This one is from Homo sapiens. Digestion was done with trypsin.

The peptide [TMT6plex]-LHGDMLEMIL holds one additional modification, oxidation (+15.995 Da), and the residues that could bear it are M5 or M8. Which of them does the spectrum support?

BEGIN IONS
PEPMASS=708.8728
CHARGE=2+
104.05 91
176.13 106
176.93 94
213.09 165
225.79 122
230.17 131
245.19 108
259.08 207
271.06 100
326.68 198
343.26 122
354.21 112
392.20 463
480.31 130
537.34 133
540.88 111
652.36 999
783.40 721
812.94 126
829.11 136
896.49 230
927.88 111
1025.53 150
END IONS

It is on M8, making the peptide [TMT6plex]-LHGDMLEM[Oxidation]IL. Compatible with b5 2+ at 392.20, b5 at 783.40 and b6 at 896.49: M8. Not compatible: M5.

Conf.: 0.99
Peak assignments:
imm(M) 104.05
whole tag 230.17
y2 245.19
b1 343.26
b5 2+ 392.20
b2 480.31
b3 537.34
b4 652.36
b5 783.40
b6 896.49
b7 1025.53